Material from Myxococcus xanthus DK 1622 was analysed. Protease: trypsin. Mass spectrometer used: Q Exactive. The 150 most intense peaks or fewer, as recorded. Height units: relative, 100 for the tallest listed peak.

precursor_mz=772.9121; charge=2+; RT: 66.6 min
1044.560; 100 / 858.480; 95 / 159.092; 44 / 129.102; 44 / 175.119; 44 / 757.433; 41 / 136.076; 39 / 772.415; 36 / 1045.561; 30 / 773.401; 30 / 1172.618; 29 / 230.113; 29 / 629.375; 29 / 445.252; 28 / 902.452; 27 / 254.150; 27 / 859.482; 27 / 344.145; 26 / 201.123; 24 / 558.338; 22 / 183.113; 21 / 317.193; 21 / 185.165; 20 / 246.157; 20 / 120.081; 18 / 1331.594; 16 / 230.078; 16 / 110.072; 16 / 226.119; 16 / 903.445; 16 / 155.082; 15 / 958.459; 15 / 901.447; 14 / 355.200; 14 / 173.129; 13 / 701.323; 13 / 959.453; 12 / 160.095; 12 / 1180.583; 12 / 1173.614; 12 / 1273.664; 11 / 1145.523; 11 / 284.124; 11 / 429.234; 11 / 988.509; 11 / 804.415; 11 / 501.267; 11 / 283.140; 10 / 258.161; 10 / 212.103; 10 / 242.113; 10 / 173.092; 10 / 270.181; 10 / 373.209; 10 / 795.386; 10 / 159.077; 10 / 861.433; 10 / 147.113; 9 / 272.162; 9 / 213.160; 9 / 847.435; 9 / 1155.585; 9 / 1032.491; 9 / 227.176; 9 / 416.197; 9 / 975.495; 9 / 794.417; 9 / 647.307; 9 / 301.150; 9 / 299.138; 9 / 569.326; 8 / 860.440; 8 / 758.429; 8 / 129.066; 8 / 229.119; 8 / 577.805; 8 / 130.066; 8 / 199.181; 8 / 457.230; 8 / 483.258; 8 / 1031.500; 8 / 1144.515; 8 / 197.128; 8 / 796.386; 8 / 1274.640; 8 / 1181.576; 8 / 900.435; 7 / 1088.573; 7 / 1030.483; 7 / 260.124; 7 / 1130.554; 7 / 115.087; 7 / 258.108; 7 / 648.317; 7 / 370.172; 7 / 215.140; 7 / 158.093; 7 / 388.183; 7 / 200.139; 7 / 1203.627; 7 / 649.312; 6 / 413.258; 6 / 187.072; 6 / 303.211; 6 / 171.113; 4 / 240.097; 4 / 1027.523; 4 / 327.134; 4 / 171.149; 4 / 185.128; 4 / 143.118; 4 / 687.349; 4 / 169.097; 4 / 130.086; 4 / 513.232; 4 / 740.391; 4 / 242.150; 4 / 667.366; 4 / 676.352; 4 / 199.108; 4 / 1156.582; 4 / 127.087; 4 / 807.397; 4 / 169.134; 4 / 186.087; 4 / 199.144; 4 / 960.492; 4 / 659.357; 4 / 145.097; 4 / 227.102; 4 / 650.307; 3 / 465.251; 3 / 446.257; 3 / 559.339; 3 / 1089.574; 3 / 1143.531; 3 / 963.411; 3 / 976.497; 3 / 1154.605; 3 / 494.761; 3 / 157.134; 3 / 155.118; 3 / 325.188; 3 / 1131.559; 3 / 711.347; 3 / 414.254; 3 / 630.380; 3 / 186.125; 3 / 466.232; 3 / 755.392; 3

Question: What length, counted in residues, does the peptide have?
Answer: Residues: 14.

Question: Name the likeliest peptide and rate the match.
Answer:
1) LSATQWTQAIQAAR (0.99)

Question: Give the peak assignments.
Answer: 145.10 AT-CO internal, 155.08 AT-H2O internal, 157.13 AI-CO internal, 158.09 y1-NH3, 159.08 SA internal, 159.09 imm. W, 160.10 imm. W 13C, 173.09 AT internal, 173.13 a2, 175.12 y1, 183.11 b2-H2O, 185.13 AI internal, 201.12 b2, 212.10 TQ-H2O internal, 230.11 TQ internal, 242.11 SAT-H2O internal, 242.15 IQ internal, 246.16 y2, 254.15 b3-H2O, 260.12 SAT internal, 272.16 b3, 283.14 ATQ-H2O internal, 301.15 ATQ internal, 317.19 y3, 355.20 b4-H2O, 373.21 b4, 388.18 SATQ internal, 416.20 TQW internal, 445.25 y4, 446.26 y4 13C, 483.26 b5-H2O, 501.27 b5, 558.34 y5, 559.34 y5 13C, 577.81 y10-H2O 2+, 629.38 y6, 630.38 y6 13C, 659.36 a6, 687.35 b6, 757.43 y7, 858.48 y8, 859.48 y8 13C, 1027.52 y9-NH3, 1044.56 y9, 1045.56 y9 13C, 1154.61 y10-H2O, 1155.59 y10-NH3, 1156.58 y10-NH3 13C, 1172.62 y10, 1173.61 y10 13C, 1273.66 y11